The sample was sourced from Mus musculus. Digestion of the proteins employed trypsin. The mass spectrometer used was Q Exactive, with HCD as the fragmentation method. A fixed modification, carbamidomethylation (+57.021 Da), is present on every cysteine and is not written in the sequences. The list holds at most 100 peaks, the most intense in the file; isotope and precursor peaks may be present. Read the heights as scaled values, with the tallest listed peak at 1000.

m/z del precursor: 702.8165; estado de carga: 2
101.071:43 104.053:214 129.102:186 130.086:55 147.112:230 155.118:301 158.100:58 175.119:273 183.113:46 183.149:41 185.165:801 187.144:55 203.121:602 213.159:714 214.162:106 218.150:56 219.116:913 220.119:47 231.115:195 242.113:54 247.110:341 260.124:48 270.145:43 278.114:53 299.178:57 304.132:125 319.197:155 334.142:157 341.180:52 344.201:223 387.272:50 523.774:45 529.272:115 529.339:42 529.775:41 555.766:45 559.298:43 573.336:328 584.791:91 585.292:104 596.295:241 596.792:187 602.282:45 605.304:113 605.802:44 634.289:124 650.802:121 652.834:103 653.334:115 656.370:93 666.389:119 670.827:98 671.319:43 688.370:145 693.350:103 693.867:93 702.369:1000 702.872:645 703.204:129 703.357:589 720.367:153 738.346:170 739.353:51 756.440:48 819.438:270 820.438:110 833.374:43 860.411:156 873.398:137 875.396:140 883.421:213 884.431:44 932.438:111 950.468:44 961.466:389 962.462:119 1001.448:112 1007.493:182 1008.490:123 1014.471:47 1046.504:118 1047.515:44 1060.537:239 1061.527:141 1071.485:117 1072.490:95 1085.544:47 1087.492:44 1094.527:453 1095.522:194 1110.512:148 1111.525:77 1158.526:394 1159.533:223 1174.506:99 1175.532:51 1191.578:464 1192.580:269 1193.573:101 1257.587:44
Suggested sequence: M(+15.99)VSGMYM(+15.99)GELVR [99%]
Formula: C58H97N15O19S3; Precursor error: -4.5 ppm; Bonds covered: 9 of 11; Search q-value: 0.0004; Taxon: Mus musculus; Order not fixed by the main ion series: G8-E9, L10-V11
Peak assignments: [(175.119, "y1"), (387.272, "y3"), (573.336, "y5"), (720.367, "y6"), (883.421, "y7"), (1014.471, "y8"), (1071.485, "y9"), (1158.526, "y10"), (1257.587, "y11"), (247.110, "b2"), (334.142, "b3"), (656.370, "y6-CH4SO"), (819.438, "y7-CH4SO"), (950.468, "y8-CH4SO"), (1007.493, "y9-CH4SO"), (1094.527, "y10-CH4SO"), (183.113, "b2-CH4SO"), (270.145, "b3-CH4SO"), (219.116, "a2"), (104.053, "imm. M"), (220.119, "a2 M+1"), (820.438, "y7-CH4SO M+1"), (884.431, "y7 M+1"), (1008.490, "y9-CH4SO M+1"), (1072.490, "y9 M+1"), (1095.522, "y10-CH4SO M+1"), (1159.533, "y10 M+1")]